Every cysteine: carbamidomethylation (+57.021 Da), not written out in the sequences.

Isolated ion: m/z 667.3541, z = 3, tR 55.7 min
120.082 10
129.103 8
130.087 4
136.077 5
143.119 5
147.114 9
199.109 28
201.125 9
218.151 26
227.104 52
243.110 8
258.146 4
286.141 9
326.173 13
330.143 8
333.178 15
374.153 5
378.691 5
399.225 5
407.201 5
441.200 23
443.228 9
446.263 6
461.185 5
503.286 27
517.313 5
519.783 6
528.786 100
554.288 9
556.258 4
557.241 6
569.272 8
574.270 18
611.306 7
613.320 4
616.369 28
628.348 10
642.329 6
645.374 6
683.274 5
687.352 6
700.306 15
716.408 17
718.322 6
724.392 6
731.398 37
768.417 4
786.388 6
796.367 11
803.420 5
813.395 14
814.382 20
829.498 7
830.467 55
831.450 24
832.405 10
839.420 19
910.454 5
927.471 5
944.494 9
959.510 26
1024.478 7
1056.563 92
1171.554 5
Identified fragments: y1 +K 147.11; y2 +A 218.15; y3 +D 333.18; y4 +I 446.26; y5 +G 503.29; y6 +L 616.37; y7 +D 731.40; y8 +V 830.47; y9 +E 959.51; y10 +P 1056.56; y10++ 528.79; b2 +LS 201.13; b4 +NQ 443.23; b5 +M 574.27; b6 +L 687.35; b9 +SGI 944.49; y1-H2O 129.10; y1-NH3 130.09; y10-H2O++ 519.78; b5-H2O 556.26; b5-NH3 557.24; b8-H2O 813.40; b8-NH3 814.38; b9-NH3 927.47; internal-PE-CO 199.11; internal-PE 227.10; internal-NQ 243.11; internal-LSG 258.15; internal-DLG 286.14; internal-PEV 326.17; internal-SNQ 330.14; internal-NQM 374.15; internal-DLGI 399.23; internal-PEVD 441.20; internal-SNQM 461.19; internal-PEVDL 554.29; internal-PEVDLG 611.31
First choice: LSNQMLSGIPEVDLGIDAK
Est. probability: 99%
Error: +5.4 ppm
Explained intensity: 76%
Bonds covered: 14 of 18
Taxon: Homo sapiens
Neutral mass: 1999.040 Da
Residues the ladder does not order: L1-S2, N3-Q4, S7-I9

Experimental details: The sample is from Homo sapiens. Fragmented by HCD.